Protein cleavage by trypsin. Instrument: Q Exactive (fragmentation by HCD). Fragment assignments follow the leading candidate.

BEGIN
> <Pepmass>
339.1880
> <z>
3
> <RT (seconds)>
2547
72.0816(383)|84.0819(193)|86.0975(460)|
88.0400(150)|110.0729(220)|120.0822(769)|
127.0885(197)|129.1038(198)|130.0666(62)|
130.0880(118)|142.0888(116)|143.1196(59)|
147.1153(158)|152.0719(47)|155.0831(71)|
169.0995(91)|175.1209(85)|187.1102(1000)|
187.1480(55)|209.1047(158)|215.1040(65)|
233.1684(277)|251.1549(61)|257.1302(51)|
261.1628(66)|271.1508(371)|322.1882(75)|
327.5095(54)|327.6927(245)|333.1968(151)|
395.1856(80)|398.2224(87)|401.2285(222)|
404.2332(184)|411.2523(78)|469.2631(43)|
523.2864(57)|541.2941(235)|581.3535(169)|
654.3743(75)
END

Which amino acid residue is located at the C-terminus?
Lysine [K].

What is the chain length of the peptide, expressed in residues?
8 residues.

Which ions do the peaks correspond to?
72.0816 V immonium; 84.0819 K-NH3 immonium; 86.0975 L/I immonium; 88.0400 a1; 110.0729 H immonium; 120.0822 F immonium; 129.1038 y1-H2O; 130.0880 y1-NH3; 147.1153 y1; 187.1102 a2; 209.1047 internal HA; 215.1040 b2; 233.1684 internal FL-CO; 251.1549 internal LH; 261.1628 internal FL; 271.1508 y4++; 322.1882 internal LHA; 327.6927 y5++; 333.1968 y2; 395.1856 internal HAW; 398.2224 internal FLH; 401.2285 y6++; 404.2332 y3; 469.2631 internal FLHA; 523.2864 y4-H2O; 541.2941 y4; 654.3743 y5

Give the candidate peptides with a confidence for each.
DVFLHAWK
Match confidence: 99%

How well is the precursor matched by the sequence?
Calculated m/z: 339.1835; error: +13.2 ppm.

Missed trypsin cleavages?
Missed sites: 0.